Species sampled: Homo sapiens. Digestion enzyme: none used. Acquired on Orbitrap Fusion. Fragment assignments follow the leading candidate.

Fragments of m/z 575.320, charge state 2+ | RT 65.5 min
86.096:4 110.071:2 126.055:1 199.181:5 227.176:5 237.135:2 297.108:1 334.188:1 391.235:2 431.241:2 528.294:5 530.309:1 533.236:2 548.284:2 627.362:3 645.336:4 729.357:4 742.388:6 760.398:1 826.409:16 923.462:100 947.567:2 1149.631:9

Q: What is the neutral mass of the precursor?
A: 1148.625 Da; that is (m/z − 1.00728) times 2.

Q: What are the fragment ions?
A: 297.11 is y_2 +DY | 533.24 is y_4 +HV | 729.36 is y_6 +PV | 826.41 is y_7 +P | 923.46 is y_8 +P | 227.18 is b_2 +IL | 199.18 is a_2 | 1149.63 is precursor | 237.14 is int VH | 334.19 is int PVH | 391.24 is int PPPV | 431.24 is int PPVH | 528.29 is int PPPVH | 530.31 is int PPVHV | 548.28 is int PVHVD | 627.36 is int PPPVHV | 645.34 is int PPVHVD | 86.10 is L/I immonium | 110.07 is H immonium

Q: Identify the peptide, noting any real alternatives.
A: ILPPPVHVDY
Est. probability: 99%
Alternative assignments: none in contention